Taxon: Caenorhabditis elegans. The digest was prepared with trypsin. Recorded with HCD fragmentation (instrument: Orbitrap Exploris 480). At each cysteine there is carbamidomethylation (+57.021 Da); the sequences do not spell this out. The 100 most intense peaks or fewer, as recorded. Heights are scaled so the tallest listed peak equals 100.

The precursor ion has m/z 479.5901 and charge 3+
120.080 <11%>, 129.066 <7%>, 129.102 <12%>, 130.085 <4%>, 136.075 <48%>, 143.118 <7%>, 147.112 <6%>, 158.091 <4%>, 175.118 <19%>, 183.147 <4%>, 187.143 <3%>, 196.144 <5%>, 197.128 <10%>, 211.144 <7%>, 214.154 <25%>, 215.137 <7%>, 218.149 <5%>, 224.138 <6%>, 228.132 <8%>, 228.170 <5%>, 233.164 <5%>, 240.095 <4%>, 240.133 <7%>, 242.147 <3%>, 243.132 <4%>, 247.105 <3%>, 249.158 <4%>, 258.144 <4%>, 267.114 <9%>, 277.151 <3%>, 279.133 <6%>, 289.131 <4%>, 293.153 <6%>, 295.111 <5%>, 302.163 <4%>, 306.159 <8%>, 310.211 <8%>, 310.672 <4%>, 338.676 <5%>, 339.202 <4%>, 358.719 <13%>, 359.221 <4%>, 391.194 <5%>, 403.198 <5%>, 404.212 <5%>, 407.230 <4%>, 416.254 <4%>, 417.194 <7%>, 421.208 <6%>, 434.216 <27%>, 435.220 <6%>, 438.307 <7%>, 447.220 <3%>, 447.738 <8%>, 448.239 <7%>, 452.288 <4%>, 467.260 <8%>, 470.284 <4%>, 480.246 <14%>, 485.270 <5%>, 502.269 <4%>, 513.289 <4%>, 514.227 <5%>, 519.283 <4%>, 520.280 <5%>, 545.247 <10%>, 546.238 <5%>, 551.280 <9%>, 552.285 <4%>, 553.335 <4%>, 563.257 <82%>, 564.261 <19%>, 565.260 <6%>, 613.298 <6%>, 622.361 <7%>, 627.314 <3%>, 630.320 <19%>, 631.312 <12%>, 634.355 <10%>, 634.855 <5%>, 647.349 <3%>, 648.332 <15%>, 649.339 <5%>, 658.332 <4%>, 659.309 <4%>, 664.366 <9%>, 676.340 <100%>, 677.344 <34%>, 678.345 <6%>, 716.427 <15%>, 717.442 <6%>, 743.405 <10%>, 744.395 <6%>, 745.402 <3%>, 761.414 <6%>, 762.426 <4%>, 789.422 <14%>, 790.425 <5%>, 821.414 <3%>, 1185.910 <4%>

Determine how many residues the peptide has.
11 amino acid residues.

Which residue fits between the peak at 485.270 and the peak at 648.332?
A residue mass of 163.063, that of tyrosine (Y), matches the observed gap of 163.062.

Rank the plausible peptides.
EKVQYLLEQMR
Assignment confidence: almost certain
Not ruled out: -

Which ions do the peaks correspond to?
{"136.075": "imm. Y", "158.091": "y1-NH3", "175.118": "y1", "215.137": "internal LE-CO", "228.132": "internal VQ", "228.170": "internal KV", "240.133": "b2-H2O", "243.132": "internal LE", "249.158": "internal YL-CO", "258.144": "b2", "277.151": "internal YL", "289.131": "y2-NH3", "306.159": "y2", "338.676": "y5^2+", "339.202": "b3-H2O", "391.194": "internal VQY", "417.194": "y3-NH3", "434.216": "y3", "435.220": "y3 13C", "467.260": "b4-H2O", "485.270": "b4", "502.269": "b8^2+", "545.247": "y4-H2O", "546.238": "y4-NH3", "563.257": "y4", "564.261": "y4 13C", "565.260": "y4 13C2", "630.320": "b5-H2O", "631.312": "b5-NH3", "648.332": "b5", "649.339": "b5 13C", "658.332": "y5-H2O", "659.309": "y5-NH3", "676.340": "y5", "677.344": "y5 13C", "678.345": "y5 13C2", "743.405": "b6-H2O", "744.395": "b6-NH3", "745.402": "b6-NH3 13C", "761.414": "b6", "789.422": "y6", "790.425": "y6 13C"}

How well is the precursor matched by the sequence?
Using the theoretical m/z of 479.5904, one obtains an error of -0.6 ppm.

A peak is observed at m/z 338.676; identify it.
The peak at m/z 338.676 is y5^2+: the last 5 residues (LEQMR), charge 2+.

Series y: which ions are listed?
y1, y2, y3, y4, y5 and y6.